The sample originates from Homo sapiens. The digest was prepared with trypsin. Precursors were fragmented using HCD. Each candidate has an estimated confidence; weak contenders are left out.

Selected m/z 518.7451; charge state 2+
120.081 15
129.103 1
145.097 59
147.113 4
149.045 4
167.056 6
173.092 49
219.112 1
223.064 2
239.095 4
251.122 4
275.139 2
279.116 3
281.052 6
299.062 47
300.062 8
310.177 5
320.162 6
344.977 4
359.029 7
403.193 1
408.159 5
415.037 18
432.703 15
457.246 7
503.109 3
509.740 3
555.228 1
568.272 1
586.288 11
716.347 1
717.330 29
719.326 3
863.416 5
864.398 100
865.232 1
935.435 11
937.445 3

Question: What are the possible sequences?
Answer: TAFMQ(+0.98)FYK - confident

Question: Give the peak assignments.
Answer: imm. F = 120.081, y1-H2O+ = 129.103, a2+ = 145.097, y1+ = 147.113, b2+ = 173.092, AF internal = 219.112, FM-CO internal = 251.122, FM internal = 279.116, y2+ = 310.177, b3+ = 320.162, FMQ(+0.98) internal = 408.159, y6++ = 432.703, y3+ = 457.246, precursor-H2O++ = 509.740, FMQ(+0.98)F internal = 555.228, y4+ = 586.288, y5+ = 717.330, y6+ = 864.398, y7+ = 935.435

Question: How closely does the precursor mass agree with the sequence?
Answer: That is an error of +2.0 ppm, since the calculated m/z is 518.7441.

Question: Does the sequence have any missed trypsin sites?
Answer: Count: 0.

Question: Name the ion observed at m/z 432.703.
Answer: Ion: y6++. m/z: 432.703. Corresponds to the last 6 residues (FMQFYK), charge 2+.

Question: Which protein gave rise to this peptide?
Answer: Endothelin receptor type B (EDNRB, P24530), residues 263 to 270.